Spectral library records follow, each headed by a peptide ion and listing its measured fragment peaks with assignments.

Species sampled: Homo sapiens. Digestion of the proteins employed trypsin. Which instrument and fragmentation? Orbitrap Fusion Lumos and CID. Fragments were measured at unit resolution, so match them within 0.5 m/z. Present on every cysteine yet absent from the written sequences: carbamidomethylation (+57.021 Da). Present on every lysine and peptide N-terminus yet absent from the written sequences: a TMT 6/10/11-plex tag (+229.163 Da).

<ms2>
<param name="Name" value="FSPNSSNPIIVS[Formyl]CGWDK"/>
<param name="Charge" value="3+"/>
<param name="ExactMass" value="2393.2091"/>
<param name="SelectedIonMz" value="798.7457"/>
<MZ>313.3 376.4 377.4 464.5 473.4 491.4 492.4 531.1 554.8 565.0 573.7 579.5 587.6 611.6 635.3 636.0 644.3 659.4 677.5 678.5 685.4 693.4 694.0 707.7 716.4 717.0 728.5 733.4 734.5 735.5 751.2 762.5 763.5 778.2 781.2 784.1 787.3 814.5 846.5 847.6 850.7 860.1 894.6 895.5 938.9 952.4 953.1 963.6 964.6 991.6 992.5 1009.6 1010.6 1090.7 1108.7 1109.6 1173.7 1174.7 1221.7 1222.7 1286.8 1287.8 1385.9 1386.9</MZ>
<int>5 24 7 6 15 37 10 18 5 6 11 4 46 9 5 4 100 4 18 9 4 31 49 7 8 18 6 6 20 10 11 10 6 18 7 6 9 9 4 4 5 10 9 6 7 6 27 35 22 7 5 31 32 4 23 16 10 11 8 8 13 16 11 19</int>
<ion>"" "y1" "b1" "b2" "y2-H2O" "y2" "y2 13C" "b8(2+)" "y7(2+)" "" "" "" "b9(2+)" "y8(2+)" "" "" "b10(2+)" "" "y3" "y3 13C" "" "b11(2+)" "" "" "" "" "" "" "y4" "y4 13C" "b12(2+)" "b5" "b5 13C" "" "" "" "" "" "" "" "b14-H2O(2+)" "" "y5" "y5 13C" "" "" "" "b7" "b7 13C" "y6-H2O" "" "y6" "" "y7-H2O" "y7" "y7 13C" "b9" "" "y8" "y8 13C" "b10" "" "b11" ""</ion>
</ms2>
ID confidence: probable